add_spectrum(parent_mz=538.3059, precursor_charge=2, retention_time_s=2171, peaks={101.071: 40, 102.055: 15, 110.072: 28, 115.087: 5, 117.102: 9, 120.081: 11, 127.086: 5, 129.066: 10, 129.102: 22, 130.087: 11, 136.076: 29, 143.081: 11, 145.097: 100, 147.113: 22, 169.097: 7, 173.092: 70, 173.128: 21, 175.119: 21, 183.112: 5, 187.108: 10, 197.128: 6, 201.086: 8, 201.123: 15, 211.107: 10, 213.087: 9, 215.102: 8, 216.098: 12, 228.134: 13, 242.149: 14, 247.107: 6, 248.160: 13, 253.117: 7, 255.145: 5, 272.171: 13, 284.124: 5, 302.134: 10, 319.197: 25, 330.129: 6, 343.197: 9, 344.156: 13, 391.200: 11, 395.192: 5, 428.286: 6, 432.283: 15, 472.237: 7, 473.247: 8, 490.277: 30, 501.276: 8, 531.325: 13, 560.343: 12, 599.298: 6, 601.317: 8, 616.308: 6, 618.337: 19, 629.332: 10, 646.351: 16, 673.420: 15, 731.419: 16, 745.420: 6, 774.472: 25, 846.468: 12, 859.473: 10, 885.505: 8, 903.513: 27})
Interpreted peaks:
147.11 → y1
248.16 → y2
319.20 → y3
432.28 → y4
560.34 → y5
673.42 → y6
774.47 → y7
903.51 → y8
173.09 → b2
302.13 → b3
129.10 → y1-H2O
130.09 → y1-NH3
885.51 → y8-H2O
284.12 → b3-H2O
145.10 → a2
343.20 → TLQ internal
472.24 → ETLQ internal
101.07 → immonium Q
102.06 → immonium E
Proposed sequence: TAETLQIATK
Conf.: very high
Next best: n/a
PTMs: none | Monoisotopic mass: 1074.5921 Da | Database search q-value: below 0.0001 | Species: Drosophila melanogaster | Precursor neutral mass: 1074.597 Da

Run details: The sample was taken from Drosophila melanogaster. Digestion protease: trypsin. Instrument: Q Exactive, HCD.